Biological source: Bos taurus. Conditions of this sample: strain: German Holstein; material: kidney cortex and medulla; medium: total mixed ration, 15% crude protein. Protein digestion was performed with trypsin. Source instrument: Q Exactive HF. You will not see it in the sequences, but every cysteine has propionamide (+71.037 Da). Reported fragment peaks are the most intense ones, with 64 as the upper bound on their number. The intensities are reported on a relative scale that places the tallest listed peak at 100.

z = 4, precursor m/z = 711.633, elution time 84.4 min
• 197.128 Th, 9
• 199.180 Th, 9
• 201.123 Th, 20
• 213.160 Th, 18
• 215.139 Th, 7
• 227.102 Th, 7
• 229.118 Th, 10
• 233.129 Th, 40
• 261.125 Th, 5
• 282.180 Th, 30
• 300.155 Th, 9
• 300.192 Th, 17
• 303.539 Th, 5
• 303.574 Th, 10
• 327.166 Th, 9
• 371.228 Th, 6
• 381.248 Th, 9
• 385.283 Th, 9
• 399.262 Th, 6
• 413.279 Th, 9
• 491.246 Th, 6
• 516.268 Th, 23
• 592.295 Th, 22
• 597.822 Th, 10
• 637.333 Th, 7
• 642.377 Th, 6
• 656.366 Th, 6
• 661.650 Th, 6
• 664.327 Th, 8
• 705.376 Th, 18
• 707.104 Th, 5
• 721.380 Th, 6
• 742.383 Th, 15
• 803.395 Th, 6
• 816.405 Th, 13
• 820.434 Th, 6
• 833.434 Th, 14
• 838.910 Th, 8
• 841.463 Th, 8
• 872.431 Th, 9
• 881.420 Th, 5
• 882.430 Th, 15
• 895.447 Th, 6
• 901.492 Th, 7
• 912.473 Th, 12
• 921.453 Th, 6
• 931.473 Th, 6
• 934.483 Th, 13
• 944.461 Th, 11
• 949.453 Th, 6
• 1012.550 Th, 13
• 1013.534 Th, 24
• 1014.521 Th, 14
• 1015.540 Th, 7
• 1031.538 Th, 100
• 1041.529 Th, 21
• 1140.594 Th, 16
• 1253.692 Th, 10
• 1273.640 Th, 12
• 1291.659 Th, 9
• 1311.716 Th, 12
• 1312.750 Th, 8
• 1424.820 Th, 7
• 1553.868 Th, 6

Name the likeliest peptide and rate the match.
ISVIVEAVYTHVLQPYPTQITQSEK (confident)

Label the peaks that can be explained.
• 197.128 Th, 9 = internal IT-H2O
• 199.180 Th, 9 = unknown
• 201.123 Th, 20 = b2
• 213.160 Th, 18 = internal VI
• 215.139 Th, 7 = internal IT
• 227.102 Th, 7 = unknown
• 229.118 Th, 10 = internal VE
• 233.129 Th, 40 = internal PY-CO
• 261.125 Th, 5 = internal PY
• 282.180 Th, 30 = b3-H2O
• 300.155 Th, 9 = internal VEA
• 300.192 Th, 17 = b3
• 303.539 Th, 5 = unknown
• 303.574 Th, 10 = unknown
• 327.166 Th, 9 = internal PTQ
• 371.228 Th, 6 = unknown
• 381.248 Th, 9 = unknown
• 385.283 Th, 9 = a4
• 399.262 Th, 6 = internal SVIV
• 413.279 Th, 9 = b4
• 491.246 Th, 6 = y4
• 516.268 Th, 23 = y9 2+
• 592.295 Th, 22 = y5
• 597.822 Th, 10 = b11-H2O 2+
• 637.333 Th, 7 = y11-H2O 2+
• 642.377 Th, 6 = unknown
• 656.366 Th, 6 = b12 2+
• 661.650 Th, 6 = unknown
• 664.327 Th, 8 = unknown
• 705.376 Th, 18 = y6
• 707.104 Th, 5 = unknown
• 721.380 Th, 6 = unknown
• 742.383 Th, 15 = unknown
• 803.395 Th, 6 = unknown
• 816.405 Th, 13 = y7-NH3
• 820.434 Th, 6 = unknown
• 833.434 Th, 14 = y7
• 838.910 Th, 8 = unknown
• 841.463 Th, 8 = unknown
• 872.431 Th, 9 = unknown
• 881.420 Th, 5 = unknown
• 882.430 Th, 15 = unknown
• 895.447 Th, 6 = unknown
• 901.492 Th, 7 = unknown
• 912.473 Th, 12 = unknown
• 921.453 Th, 6 = unknown
• 931.473 Th, 6 = unknown
• 934.483 Th, 13 = y8
• 944.461 Th, 11 = unknown
• 949.453 Th, 6 = unknown
• 1012.550 Th, 13 = unknown
• 1013.534 Th, 24 = y9-H2O
• 1014.521 Th, 14 = y9-NH3
• 1015.540 Th, 7 = unknown
• 1031.538 Th, 100 = y9
• 1041.529 Th, 21 = unknown
• 1140.594 Th, 16 = unknown
• 1253.692 Th, 10 = unknown
• 1273.640 Th, 12 = y11-H2O
• 1291.659 Th, 9 = y11
• 1311.716 Th, 12 = b12
• 1312.750 Th, 8 = unknown
• 1424.820 Th, 7 = b13
• 1553.868 Th, 6 = unknown